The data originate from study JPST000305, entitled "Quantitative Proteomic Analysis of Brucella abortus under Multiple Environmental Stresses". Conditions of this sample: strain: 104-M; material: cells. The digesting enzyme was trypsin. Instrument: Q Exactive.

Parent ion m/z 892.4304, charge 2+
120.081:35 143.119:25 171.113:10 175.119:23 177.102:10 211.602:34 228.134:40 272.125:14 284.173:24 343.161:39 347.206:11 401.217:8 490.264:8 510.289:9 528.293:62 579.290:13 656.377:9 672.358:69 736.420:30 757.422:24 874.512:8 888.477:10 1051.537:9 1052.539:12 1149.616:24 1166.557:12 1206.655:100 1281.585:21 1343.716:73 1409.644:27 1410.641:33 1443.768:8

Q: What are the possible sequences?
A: GLGFGADDYMTKPFHK (confident, 99%)

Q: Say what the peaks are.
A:
- 284.173: y2
- 528.293: y4
- 656.377: y5
- 757.422: y6
- 888.477: y7
- 1051.537: y8
- 1166.557: y9
- 1281.585: y10
- 1409.644: y12
- 171.113: b2
- 228.134: b3
- 143.119: a2
- 120.081: immonium F
- 1052.539: y8 M+1
- 1410.641: y12 M+1

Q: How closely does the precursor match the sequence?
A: Expected m/z 892.4272; deviation +3.5 ppm.

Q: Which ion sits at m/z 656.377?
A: Assignment for m/z 656.377: y5, i.e. the last 5 residues (KPFHK), charge 1+.

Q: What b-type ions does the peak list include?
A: b2 and b3.

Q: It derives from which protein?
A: Cell cycle response regulator CtrA (ctrA, Q9ZHS1), residues 90 to 105.